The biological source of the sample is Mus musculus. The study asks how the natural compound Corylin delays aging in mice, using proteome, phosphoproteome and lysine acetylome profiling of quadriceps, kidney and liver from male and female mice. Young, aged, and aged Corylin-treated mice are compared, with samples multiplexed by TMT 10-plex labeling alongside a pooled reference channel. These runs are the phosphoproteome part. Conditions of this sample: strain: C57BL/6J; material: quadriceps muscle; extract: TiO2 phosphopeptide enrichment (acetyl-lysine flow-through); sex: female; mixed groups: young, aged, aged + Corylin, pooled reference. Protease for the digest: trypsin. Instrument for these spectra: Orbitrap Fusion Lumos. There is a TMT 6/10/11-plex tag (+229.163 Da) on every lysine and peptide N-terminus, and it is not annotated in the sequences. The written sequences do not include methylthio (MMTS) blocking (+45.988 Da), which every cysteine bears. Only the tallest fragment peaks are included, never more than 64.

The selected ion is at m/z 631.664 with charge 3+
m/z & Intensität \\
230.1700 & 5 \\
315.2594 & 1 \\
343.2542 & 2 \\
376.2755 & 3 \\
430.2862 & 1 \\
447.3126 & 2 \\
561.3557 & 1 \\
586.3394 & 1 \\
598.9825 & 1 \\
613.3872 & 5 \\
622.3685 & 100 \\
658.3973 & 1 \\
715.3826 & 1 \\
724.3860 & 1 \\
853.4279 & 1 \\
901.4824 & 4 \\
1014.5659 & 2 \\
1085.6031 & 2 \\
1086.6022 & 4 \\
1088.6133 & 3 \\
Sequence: VLGNPSNEEM[Dioxidation]NAK
Probability: 0.40
Could also be: another sequence or form, probability 0.60
Explained peaks: y1 376.28, y2 447.31, y3 561.36, y4 724.39, y5 853.43, b4 613.39, y2-NH3 430.29, tag ion 230.17